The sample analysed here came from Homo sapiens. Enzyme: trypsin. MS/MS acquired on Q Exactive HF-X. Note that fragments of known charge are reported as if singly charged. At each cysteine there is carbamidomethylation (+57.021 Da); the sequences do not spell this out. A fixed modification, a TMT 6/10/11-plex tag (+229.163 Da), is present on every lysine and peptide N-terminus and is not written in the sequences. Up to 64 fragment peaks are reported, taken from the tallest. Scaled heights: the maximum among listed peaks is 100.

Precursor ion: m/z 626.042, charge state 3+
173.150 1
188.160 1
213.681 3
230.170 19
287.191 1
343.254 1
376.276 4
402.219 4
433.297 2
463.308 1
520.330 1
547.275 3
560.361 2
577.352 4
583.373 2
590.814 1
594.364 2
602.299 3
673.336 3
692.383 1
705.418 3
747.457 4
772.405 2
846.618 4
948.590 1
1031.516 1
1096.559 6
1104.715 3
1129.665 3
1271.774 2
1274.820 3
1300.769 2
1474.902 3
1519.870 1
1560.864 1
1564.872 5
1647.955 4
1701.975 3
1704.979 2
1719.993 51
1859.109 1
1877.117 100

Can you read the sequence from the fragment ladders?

The precursor sits at m/z 626.042 with charge 3+, so the neutral mass is 1875.104 Da.

The y ions, taken from the C-terminus, build up from water plus a proton (19.018):
y1 376.276: +357.258 = K(+229.16)
y2 433.297: +57.021 = G
y3 520.330: +87.033 = S
y4 577.352: +57.022 = G
y6 747.457: +170.105 = a gap that could be A + V, or G + L/I
y7 1104.715: +357.258 = K(+229.16)
y9 1274.820: +170.105 = a gap that could be A + V, or G + L/I
y11 1474.902: +200.082 = a gap that could be A + E
Last y ion to MH+: 401.21 = a gap that could be D + G, after taking off the terminal +229.16

b ladder from the N-terminus, baseline proton = 1.007:
b1 287.191: +286.184 = G with the terminal +229.16
b2 402.219: +115.028 = D
b4 602.299: +200.080 = a gap that could be A + E
b5 673.336: +71.037 = A
b6 772.405: +99.069 = V
b7 1129.665: +357.260 = K(+229.16)

Combined: GD(200.080 Da)AVK(170.105 Da)GSGK. These steps give only the mass of each gap.

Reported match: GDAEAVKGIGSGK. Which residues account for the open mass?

Gap 200.080 -> AE (200.080)
Gap 170.105 -> GI (170.106)
Its calculated mass is 1875.103 Da, and the precursor gives 1875.104.

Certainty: 99%
Assigned peaks: 230.170 [tag ion], 577.352 [y4], 376.276 [y1], 747.457 [y6], 402.219 [b2], 1104.715 [y7], 1474.902 [y11], 1129.665 [b7], 602.299 [b4], 1274.820 [y9], 673.336 [b5], 772.405 [b6], 433.297 [y2], 520.330 [y3], 287.191 [b1]